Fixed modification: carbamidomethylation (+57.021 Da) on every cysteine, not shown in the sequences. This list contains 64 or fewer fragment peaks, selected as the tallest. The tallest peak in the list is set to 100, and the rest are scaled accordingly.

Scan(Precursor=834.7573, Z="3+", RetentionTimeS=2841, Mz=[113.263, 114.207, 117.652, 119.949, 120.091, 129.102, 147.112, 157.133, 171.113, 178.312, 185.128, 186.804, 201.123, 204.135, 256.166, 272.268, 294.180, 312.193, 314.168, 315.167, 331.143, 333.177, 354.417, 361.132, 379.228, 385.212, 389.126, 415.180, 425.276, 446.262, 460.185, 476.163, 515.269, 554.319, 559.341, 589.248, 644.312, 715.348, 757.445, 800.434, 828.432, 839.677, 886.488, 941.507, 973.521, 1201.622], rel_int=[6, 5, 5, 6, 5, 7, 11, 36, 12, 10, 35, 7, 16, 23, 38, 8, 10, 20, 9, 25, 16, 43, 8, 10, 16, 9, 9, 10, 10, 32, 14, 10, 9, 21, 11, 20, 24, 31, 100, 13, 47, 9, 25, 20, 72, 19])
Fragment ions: 129.10: y1-18 | 147.11: y1 | 157.13: a2 | 171.11: internal-GI | 185.13: b2 | 201.12: internal-LS | 204.14: y2 | 256.17: b3 | 294.18: internal-PTL-18 | 312.19: internal-PTL | 315.17: y3-18 | 331.14: internal-CGI | 333.18: y3 | 379.23: y7^2 | 415.18: internal-DADL | 425.28: internal-PTLI | 446.26: y4 | 460.19: internal-LECG | 554.32: internal-PTLIE | 559.34: y5 | 715.35: b7 | 757.45: y7 | 800.43: a8 | 828.43: b8 | 886.49: y8 | 941.51: b9 | 973.52: y9 | 1201.62: y11
First choice: AIALECGILSSDADLSEPTLIEGK - 0.99
Elemental formula: C107H180N26O40S | Theoretical neutral mass: 2501.2571 Da | Backbone bonds with an ion: 14 of 23 | Residues whose order the peaks leave open: A1-I2, L4-G7, S10-A13, D14-L15, P18-T19

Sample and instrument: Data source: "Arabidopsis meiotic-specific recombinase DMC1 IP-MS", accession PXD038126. Material from Arabidopsis thaliana was analysed. Sample details: treatment: anti-FLAG immunoprecipitation. The digest was prepared with trypsin. Fragmentation was carried out by HCD, with Orbitrap Fusion Lumos as the instrument.